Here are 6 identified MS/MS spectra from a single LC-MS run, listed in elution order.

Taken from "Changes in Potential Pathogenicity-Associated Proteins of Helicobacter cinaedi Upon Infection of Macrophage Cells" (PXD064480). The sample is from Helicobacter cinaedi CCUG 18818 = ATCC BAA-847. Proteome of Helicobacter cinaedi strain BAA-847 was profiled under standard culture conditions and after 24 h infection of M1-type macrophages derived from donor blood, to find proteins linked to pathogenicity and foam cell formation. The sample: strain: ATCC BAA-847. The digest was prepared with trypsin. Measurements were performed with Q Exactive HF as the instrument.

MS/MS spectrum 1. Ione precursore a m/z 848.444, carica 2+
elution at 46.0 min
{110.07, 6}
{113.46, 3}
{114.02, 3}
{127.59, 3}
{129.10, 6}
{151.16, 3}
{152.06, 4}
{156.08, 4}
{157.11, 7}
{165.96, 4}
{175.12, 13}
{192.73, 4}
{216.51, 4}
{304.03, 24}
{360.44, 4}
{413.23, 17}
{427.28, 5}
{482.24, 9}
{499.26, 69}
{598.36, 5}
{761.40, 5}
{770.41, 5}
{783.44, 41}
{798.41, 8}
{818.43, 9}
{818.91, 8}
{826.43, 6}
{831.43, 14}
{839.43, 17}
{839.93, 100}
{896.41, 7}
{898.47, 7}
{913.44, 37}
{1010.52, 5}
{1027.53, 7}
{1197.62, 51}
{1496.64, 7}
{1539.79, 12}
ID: RINDAVEDIKEHTR
Posterior probability: 99%
Competing matches: none
Neutral mass: 1694.873 Da
Assignments: [(110.07, "imm H"), (157.11, "y1-18"), (175.12, "y1"), (413.23, "y3"), (482.24, "b4-17"), (499.26, "b4"), (770.41, "a7"), (783.44, "y6"), (798.41, "b7"), (839.43, "p-18^2"), (839.93, "p-17^2"), (896.41, "b8-17"), (898.47, "y7"), (913.44, "b8"), (1197.62, "y10"), (1539.79, "y13")]

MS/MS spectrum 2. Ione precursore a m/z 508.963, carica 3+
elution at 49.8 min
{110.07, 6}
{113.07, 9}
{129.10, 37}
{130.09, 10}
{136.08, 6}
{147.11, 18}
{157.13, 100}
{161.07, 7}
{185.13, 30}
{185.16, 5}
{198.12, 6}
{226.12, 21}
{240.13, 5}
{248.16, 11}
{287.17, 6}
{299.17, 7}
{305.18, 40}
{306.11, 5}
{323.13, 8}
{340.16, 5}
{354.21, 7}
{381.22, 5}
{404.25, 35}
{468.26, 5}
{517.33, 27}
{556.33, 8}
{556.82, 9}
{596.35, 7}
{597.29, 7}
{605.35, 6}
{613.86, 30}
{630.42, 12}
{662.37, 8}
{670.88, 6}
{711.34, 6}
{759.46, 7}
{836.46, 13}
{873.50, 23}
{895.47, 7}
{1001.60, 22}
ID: AINPQKNEIIVGTK
Posterior probability: 99%
Competing matches: none
Neutral mass: 1523.867 Da
Assignments: [(129.10, "y1-18"), (130.09, "y1-17"), (147.11, "y1"), (157.13, "a2"), (185.13, "b2"), (198.12, "internal-PQ-28"), (226.12, "internal-PQ"), (248.16, "y2"), (287.17, "y3-18"), (299.17, "b3"), (305.18, "y3"), (340.16, "internal-NPQ"), (354.21, "internal-PQK"), (404.25, "y4"), (468.26, "internal-NPQK"), (517.33, "y5"), (556.33, "y10-18^2"), (556.82, "y10-17^2"), (605.35, "y11-17^2"), (613.86, "y11^2"), (630.42, "y6"), (662.37, "y12-17^2"), (670.88, "y12^2"), (759.46, "y7"), (873.50, "y8"), (895.47, "b8"), (1001.60, "y9")]

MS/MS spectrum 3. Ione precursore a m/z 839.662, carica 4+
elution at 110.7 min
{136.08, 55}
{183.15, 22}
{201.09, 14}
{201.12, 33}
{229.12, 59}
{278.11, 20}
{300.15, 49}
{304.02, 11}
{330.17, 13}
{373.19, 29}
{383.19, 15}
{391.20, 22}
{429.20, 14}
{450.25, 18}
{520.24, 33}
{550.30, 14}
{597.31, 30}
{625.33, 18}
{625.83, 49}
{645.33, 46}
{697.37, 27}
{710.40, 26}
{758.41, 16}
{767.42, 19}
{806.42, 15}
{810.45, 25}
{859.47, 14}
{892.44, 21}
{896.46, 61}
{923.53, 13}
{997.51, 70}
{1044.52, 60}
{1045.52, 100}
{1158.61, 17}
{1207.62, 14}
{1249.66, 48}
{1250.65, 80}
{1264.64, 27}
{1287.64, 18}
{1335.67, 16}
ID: HAGAIFLGEYSSEPIGDYLAGPNHTLPTGGSAR
Posterior probability: 90%
Competing matches: none
Neutral mass: 3354.619 Da
Assignments: [(136.08, "imm Y"), (373.19, "y4-17"), (383.19, "internal-PIGD"), (450.25, "b5"), (597.31, "b6"), (645.33, "y7"), (710.40, "b7"), (758.41, "y8"), (767.42, "b8"), (806.42, "y16^2"), (859.47, "y9"), (892.44, "y18^2"), (896.46, "b9"), (997.51, "y20^2"), (1207.62, "y12"), (1264.64, "y13"), (1335.67, "y14")]
Apparently also in the isolation window: VEAEPNDIIFFGAGAK (2+), giving b2 229.12, b3 300.15, b4 429.20, y6 550.30, y7 697.37, y8 810.45, y9 923.53, y12 1249.66

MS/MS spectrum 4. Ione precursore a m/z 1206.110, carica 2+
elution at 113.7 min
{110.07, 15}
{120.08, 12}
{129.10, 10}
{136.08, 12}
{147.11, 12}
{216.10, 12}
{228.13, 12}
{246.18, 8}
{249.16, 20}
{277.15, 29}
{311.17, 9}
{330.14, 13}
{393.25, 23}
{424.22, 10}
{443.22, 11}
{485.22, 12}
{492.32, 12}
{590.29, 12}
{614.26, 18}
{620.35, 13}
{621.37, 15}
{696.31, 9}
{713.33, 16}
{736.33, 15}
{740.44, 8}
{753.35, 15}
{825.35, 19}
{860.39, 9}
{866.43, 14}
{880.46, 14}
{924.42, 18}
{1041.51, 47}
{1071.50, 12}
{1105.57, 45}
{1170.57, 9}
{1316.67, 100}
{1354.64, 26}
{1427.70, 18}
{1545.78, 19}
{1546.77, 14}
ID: IYFSQNLTQPNPQC(cam)VEVFVK
Posterior probability: 99%
Competing matches: none
Neutral mass: 2410.205 Da
Assignments: [(120.08, "imm F"), (129.10, "y1-18"), (136.08, "imm Y"), (147.11, "y1"), (216.10, "internal-SQ"), (228.13, "internal-NL"), (246.18, "y2"), (249.16, "a2"), (277.15, "b2"), (330.14, "internal-SQN"), (393.25, "y3"), (424.22, "b3"), (443.22, "internal-SQNL"), (485.22, "internal-PQC(cam)V"), (492.32, "y4"), (614.26, "internal-PQC(cam)VE"), (621.37, "y5"), (696.31, "internal-PNPQC(cam)V"), (713.33, "internal-PQC(cam)VEV"), (736.33, "b6-17"), (753.35, "b6"), (866.43, "b7"), (880.46, "y7"), (1105.57, "y9"), (1316.67, "y11"), (1427.70, "y12-17"), (1545.78, "y13")]

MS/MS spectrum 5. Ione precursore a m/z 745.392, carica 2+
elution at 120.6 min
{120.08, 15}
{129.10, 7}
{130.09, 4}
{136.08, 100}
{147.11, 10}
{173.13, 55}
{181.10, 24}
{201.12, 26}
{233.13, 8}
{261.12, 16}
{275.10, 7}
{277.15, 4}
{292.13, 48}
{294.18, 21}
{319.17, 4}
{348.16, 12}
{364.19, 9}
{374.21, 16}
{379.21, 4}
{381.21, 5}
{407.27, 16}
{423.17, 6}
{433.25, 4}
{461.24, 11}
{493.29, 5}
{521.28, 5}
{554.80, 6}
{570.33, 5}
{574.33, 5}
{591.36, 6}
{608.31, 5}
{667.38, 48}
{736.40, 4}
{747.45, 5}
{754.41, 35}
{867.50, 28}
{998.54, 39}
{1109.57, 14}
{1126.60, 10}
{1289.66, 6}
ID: SLYQMLSPYLFK
Posterior probability: 99%
Competing matches: none
Neutral mass: 1488.769 Da
Assignments: [(120.08, "imm F"), (129.10, "y1-18"), (130.09, "y1-17"), (136.08, "imm Y"), (147.11, "y1"), (173.13, "a2"), (201.12, "b2"), (233.13, "internal-PY-28"), (261.12, "internal-PY"), (277.15, "y2-17"), (292.13, "internal-YQ"), (294.18, "y2"), (348.16, "internal-SPY"), (364.19, "b3"), (374.21, "internal-PYL"), (407.27, "y3"), (423.17, "internal-YQM"), (461.24, "internal-LSPY"), (521.28, "internal-PYLF"), (554.80, "y9-18^2"), (570.33, "y4"), (667.38, "y5"), (736.40, "y6-18"), (754.41, "y6"), (867.50, "y7"), (998.54, "y8"), (1109.57, "y9-17"), (1126.60, "y9"), (1289.66, "y10")]

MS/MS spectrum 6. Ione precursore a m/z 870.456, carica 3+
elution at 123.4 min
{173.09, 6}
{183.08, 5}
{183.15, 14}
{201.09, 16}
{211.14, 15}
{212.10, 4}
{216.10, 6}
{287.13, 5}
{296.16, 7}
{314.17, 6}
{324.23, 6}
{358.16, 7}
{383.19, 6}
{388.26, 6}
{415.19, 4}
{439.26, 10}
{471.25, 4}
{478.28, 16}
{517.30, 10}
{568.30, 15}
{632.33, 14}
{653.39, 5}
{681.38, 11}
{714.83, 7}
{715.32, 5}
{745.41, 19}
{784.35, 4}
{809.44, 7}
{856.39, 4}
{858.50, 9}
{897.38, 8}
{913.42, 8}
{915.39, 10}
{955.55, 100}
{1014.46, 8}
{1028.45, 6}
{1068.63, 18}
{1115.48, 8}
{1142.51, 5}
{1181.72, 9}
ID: EALSDGPNMVQTNALLPLIDELQK
Posterior probability: 99%
Competing matches: none
Neutral mass: 2608.346 Da
Assignments: [(173.09, "a2"), (183.08, "b2-18"), (183.15, "internal-LP-28"), (201.09, "b2"), (211.14, "internal-LP"), (212.10, "internal-PN"), (216.10, "internal-TN"), (287.13, "internal-TNA"), (296.16, "b3-18"), (314.17, "b3"), (324.23, "internal-LLP"), (358.16, "internal-IDE"), (383.19, "b4-18"), (388.26, "y3"), (415.19, "internal-QTNA"), (439.26, "internal-PLID"), (471.25, "internal-LIDE"), (478.28, "y8^2"), (517.30, "y4"), (568.30, "internal-PLIDE"), (632.33, "y5"), (681.38, "internal-PLIDEL"), (745.41, "y6"), (784.35, "b8"), (858.50, "y7"), (897.38, "b9-18"), (915.39, "b9"), (955.55, "y8"), (1014.46, "b10"), (1068.63, "y9"), (1142.51, "b11"), (1181.72, "y10")]